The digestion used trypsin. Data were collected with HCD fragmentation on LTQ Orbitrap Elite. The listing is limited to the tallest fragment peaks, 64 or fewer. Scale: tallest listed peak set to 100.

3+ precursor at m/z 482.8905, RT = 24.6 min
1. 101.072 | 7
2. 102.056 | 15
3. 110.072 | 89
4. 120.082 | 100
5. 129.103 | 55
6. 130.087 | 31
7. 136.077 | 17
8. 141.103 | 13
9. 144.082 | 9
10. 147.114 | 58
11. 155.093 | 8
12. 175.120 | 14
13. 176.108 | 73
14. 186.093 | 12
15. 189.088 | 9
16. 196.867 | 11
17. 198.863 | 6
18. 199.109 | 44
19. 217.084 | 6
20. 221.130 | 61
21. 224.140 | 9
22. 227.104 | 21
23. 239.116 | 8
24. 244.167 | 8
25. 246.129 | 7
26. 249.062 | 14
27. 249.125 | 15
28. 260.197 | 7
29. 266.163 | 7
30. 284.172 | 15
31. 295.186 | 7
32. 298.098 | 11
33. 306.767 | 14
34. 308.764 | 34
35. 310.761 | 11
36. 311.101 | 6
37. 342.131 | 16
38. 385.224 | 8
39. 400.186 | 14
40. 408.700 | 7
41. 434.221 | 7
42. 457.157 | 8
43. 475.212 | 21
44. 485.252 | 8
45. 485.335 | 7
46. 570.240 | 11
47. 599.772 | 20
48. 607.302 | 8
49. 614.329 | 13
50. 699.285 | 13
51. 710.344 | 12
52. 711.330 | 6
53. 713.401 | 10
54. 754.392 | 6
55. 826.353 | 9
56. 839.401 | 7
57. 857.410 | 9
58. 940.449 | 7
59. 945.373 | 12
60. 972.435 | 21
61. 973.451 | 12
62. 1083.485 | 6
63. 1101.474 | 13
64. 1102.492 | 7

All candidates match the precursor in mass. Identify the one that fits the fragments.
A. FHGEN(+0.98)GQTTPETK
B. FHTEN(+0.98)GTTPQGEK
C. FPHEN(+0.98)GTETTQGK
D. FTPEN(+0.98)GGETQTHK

D
Matched b and y ions by option: 1 for A, 1 for B, 1 for C and 10 for D.

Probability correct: 99%
Assigned peaks: 120.082 is imm. F; 110.072 is imm. H; 221.130 is a2; 147.114 is y1; 129.103 is y1-H2O; 199.109 is TP internal; 130.087 is y1-NH3; 227.104 is PE internal; 972.435 is y9; 475.212 is b4; 599.772 is y11 2+; 342.131 is PEN(+0.98) internal; 102.056 is imm. E; 284.172 is y2; 249.125 is b2; 400.186 is y11 3+; 1101.474 is y10; 614.329 is y5; 857.410 is y8; 385.224 is y3; 239.116 is TH internal; 101.072 is imm. Q; 839.401 is y8-H2O; 266.163 is y2-H2O; 1083.485 is y10-H2O